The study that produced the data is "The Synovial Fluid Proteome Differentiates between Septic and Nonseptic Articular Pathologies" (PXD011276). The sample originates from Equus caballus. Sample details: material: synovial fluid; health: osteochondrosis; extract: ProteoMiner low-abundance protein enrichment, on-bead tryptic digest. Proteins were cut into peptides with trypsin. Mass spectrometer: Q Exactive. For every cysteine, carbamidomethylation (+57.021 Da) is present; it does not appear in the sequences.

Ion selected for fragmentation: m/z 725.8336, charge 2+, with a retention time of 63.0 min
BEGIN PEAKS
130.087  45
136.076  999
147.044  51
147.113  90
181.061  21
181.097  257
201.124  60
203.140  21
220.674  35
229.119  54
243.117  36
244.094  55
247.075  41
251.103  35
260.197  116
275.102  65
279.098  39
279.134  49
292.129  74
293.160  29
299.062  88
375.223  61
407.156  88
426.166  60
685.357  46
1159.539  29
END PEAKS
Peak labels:
| m/z | ion |
|---|---|
| 130.087 | y(1)-NH3 |
| 136.076 | imm. Y |
| 147.113 | y(1) |
| 201.124 | internal-DI-CO |
| 229.119 | internal-DI |
| 244.094 | internal-QD |
| 247.075 | internal-MD |
| 251.103 | internal-DY-CO |
| 260.197 | y(2) |
| 275.102 | b(2)-NH3 |
| 279.098 | internal-DY |
| 292.129 | b(2) |
| 375.223 | y(3) |
| 407.156 | b(3) |
| 426.166 | internal-DYF |
| 685.357 | y(5) |
| 1159.539 | y(9) |
Leading candidate: YQDIMDYFDLK
Probability: 99%
Mods: none; Molecular formula: C67H95N13O21S; Calculated monoisotopic mass: 1449.6486 Da; Precursor mass error: +2.8 ppm; Share of listed intensity explained: 77%; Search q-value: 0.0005; From protein: HHIP like 2 (HHIPL2, F6TAH8); Residues: 85-95; Species: Equus caballus; Measured neutral mass: 1449.653 Da